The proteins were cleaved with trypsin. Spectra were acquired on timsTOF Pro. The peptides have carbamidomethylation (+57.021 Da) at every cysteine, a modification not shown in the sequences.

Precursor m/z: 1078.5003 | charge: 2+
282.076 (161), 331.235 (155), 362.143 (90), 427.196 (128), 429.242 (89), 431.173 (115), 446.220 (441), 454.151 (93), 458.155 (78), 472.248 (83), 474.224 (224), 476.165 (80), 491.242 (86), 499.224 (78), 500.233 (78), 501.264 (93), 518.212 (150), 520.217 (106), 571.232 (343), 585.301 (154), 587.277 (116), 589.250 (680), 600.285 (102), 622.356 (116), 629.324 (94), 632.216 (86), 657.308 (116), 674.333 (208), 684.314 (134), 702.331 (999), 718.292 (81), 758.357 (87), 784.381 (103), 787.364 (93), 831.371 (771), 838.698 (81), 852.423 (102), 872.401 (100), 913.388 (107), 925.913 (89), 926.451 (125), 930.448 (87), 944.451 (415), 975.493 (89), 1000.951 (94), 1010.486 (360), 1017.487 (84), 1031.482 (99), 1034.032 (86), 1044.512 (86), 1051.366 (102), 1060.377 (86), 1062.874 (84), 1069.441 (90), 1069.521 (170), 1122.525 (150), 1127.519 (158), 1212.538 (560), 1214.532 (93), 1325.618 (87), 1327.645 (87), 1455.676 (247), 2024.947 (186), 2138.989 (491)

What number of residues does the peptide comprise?
21 residues.

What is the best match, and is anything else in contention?
ASSDLDIELSDGTDDGAYLAK
Match confidence: near certain, 99%

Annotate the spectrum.
331.235 y3
622.356 y6
852.423 y8
1010.486 y10
1212.538 y12
1325.618 y13
784.381 y15^2
474.224 b5
589.250 b6
702.331 b7
831.371 b8
944.451 b9
1031.482 b10
571.232 b6-H2O
684.314 b7-H2O
926.451 b9-H2O
674.333 a7

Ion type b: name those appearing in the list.
b5, b6, b7, b8, b9 and b10.

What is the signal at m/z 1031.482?
The signal at m/z 1031.482 is annotated b10: the first 10 residues (ASSDLDIELS), charge 1+.